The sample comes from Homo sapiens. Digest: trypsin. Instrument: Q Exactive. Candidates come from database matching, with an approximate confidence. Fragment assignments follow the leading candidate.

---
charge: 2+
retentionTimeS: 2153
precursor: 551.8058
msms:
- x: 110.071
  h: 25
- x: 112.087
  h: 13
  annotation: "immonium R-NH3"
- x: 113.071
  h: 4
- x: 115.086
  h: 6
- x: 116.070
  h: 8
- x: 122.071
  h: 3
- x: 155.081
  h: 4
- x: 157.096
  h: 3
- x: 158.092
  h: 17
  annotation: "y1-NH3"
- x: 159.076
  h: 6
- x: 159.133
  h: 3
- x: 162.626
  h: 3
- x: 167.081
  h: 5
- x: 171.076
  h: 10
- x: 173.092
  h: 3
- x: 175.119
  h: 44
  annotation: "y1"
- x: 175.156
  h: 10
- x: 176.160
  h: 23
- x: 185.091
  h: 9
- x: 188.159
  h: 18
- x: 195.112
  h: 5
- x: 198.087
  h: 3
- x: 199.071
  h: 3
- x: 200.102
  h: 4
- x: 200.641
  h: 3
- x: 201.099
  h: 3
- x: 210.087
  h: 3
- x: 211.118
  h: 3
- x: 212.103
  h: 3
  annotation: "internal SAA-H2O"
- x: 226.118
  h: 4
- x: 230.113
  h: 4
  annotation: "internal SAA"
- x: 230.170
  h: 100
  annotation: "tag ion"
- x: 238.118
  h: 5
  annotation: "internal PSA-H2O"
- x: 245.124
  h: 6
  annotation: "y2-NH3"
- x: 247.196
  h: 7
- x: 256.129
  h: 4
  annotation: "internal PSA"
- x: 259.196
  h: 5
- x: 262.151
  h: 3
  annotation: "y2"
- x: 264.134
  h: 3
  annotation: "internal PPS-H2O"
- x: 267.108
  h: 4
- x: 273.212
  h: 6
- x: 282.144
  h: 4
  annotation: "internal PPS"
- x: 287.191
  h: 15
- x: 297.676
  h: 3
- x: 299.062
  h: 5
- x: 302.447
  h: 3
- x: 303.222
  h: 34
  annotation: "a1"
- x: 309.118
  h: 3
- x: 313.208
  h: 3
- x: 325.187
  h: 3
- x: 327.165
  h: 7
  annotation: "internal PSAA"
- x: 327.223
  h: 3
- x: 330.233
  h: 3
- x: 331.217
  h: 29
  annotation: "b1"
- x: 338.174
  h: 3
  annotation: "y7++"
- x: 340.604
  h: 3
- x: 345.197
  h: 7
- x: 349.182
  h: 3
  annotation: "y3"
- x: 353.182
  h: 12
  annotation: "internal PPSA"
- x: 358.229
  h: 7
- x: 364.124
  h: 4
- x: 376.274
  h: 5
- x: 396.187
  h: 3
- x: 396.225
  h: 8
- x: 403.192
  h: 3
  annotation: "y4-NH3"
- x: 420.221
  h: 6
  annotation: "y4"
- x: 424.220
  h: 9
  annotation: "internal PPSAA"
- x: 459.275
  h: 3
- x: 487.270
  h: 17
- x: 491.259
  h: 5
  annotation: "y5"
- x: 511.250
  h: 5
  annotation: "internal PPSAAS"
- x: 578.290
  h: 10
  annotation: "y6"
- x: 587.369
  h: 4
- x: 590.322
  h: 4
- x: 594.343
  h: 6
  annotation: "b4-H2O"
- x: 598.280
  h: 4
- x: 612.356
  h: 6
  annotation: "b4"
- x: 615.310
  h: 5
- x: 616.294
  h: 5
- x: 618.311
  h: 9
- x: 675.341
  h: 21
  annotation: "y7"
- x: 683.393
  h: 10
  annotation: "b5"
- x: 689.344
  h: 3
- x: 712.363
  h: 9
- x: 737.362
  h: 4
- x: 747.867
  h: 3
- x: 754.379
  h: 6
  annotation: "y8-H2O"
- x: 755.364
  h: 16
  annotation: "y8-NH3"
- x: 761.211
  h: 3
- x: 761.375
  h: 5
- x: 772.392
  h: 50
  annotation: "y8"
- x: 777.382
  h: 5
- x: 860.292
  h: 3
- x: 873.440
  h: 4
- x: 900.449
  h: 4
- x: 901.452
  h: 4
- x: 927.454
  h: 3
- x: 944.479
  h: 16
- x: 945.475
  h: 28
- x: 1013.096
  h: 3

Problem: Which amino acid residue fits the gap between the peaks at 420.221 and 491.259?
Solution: The interval measures 71.038 and matches alanine (A), residue mass 71.037.

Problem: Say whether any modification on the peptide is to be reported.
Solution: The answer is yes: a TMT 6/10/11-plex tag on the N-terminus.

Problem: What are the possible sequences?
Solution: [TMT6plex]-TPPSAASSR (99%)

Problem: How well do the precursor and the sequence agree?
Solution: Calculated m/z 551.8063 implies an error of -1.0 ppm.

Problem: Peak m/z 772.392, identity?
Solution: Ion y8 is the peak at m/z 772.392: the last 8 residues (PPSAASSR), charge 1+.

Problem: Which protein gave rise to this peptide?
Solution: NHS-like protein 1 (NHSL1, Q5SYE7), residues 1506 to 1514.